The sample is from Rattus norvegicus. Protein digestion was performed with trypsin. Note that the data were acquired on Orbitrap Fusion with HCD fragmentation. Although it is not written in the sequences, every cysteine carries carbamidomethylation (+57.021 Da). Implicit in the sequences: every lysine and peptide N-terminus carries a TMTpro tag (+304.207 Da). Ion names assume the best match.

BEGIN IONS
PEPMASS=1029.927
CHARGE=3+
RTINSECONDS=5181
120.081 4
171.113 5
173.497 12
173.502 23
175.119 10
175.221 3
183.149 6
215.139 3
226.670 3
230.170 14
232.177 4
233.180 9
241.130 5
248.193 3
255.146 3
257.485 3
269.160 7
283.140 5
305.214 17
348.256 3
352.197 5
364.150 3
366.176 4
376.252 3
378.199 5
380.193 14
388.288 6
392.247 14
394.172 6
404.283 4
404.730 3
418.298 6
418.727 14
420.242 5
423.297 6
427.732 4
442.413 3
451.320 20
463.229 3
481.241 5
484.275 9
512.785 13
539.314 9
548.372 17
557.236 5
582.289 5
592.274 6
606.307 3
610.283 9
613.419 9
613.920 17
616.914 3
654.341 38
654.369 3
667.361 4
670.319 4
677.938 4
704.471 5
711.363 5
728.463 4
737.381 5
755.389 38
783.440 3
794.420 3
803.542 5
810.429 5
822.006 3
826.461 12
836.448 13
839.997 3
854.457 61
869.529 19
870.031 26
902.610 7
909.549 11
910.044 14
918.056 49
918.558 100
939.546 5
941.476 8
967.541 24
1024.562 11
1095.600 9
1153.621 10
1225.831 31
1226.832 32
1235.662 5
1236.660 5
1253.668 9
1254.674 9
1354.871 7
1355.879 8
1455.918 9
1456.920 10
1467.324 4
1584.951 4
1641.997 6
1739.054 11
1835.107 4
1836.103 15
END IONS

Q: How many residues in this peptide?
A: Length: 24 residues.

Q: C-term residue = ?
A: The residue is lysine (K).

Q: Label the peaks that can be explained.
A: {"451.320": "y1 +K", "548.372": "y2 +P", "704.471": "y3 +R", "803.542": "y4 +V", "902.610": "y5 +V", "1225.831": "y8 +PLL", "613.419": "y8++", "1354.871": "y9 +E", "677.938": "y9++", "1455.918": "y10 +T", "728.463": "y10++", "869.529": "y13++ +PGQ", "1835.107": "y14 +P", "918.056": "y14++", "392.247": "b1 +S", "539.314": "b2 +F", "654.341": "b3 +D", "755.389": "b4 +T", "854.457": "b5 +V", "967.541": "b6 +I", "1024.562": "b7 +G", "1095.600": "b8 +A", "1253.668": "b10 +GT", "909.549": "y14-NH3++", "737.381": "b4-H2O", "836.448": "b5-H2O", "1235.662": "b10-H2O", "826.461": "a5", "939.546": "a6", "171.113": "IG internal", "283.140": "PGQ internal", "364.150": "FDT internal", "380.193": "PPGQ internal", "423.297": "PLLV internal", "481.241": "PPGQT internal", "610.283": "PPGQTE internal", "120.081": "immonium F", "305.214": "intact tag", "870.031": "y13++ iso1", "910.044": "y14-NH3++ iso1", "918.558": "y14++ iso1", "1226.832": "y8 iso1", "1236.660": "b10-H2O iso1", "1254.674": "b10 iso1", "1355.879": "y9 iso1", "1456.920": "y10 iso1"}

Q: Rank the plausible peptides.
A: SFDTVIGAGTPPGQTEPLLVVRPK - firm

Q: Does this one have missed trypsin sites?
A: Zero.